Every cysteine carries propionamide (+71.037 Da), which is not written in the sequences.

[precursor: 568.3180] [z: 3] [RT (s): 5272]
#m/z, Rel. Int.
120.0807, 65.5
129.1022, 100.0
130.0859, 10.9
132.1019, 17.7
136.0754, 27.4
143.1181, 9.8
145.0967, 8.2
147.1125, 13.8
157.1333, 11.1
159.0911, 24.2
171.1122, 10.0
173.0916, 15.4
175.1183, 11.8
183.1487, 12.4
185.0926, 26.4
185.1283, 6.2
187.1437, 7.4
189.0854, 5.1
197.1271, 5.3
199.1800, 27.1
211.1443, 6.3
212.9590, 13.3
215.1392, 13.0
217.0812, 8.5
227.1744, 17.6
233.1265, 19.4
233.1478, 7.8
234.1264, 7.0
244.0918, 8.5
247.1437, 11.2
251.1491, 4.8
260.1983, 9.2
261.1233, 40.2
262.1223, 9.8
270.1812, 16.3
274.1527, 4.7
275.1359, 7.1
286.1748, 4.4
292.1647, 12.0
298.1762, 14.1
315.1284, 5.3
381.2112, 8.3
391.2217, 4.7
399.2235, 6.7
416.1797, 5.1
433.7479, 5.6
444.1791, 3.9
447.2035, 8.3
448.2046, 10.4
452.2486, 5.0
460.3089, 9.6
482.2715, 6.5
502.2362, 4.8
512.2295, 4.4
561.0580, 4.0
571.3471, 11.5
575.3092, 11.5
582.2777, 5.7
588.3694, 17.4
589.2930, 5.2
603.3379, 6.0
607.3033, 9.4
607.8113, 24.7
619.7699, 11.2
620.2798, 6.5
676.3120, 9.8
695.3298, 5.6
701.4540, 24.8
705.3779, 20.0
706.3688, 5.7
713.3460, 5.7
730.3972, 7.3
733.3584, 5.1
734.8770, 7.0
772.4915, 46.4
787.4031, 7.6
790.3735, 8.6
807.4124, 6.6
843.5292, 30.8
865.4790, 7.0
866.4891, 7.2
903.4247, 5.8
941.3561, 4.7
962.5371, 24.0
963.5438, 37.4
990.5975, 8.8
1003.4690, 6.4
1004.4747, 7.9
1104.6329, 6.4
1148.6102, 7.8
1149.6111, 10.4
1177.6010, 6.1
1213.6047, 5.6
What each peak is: 129.1022 y1-H2O | 120.0807 F immonium | 772.4915 y7 | 843.5292 y8 | 185.0926 b2 | 701.4540 y6 | 588.3694 y5 | 270.1812 a3 | 298.1762 b3 | 147.1125 y1 | 571.3471 y5-NH3 | 130.0859 y1-NH3 | 460.3089 y4 | 260.1983 y2 | 990.5975 y9 | 381.2112 b4-H2O | 187.1437 y3^2 | 399.2235 b4 | 1104.6329 y10 | 713.3460 b7 | 695.3298 b7-H2O | 315.1284 int(AEN) | 416.1797 int(TAEN) | 452.2486 b5-H2O | 286.1748 y5-NH3^2
Peptide matches: {"(+42.01)-AALTAENFAALQSLLK": "confident"}
Formula: C77H127N19O24 | Precursor error: +1.2 ppm | Share of listed intensity explained: 39% | Bond coverage: 13 of 15 | Species: Bos taurus | Measured neutral mass: 1701.932 Da

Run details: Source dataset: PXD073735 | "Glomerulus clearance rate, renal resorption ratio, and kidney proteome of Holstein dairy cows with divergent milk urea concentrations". This one is from Bos taurus. Experimental condition: strain: German Holstein; material: kidney cortex and medulla; medium: total mixed ration, 15% crude protein. Cleavage enzyme: trypsin. These spectra were measured on Q Exactive HF.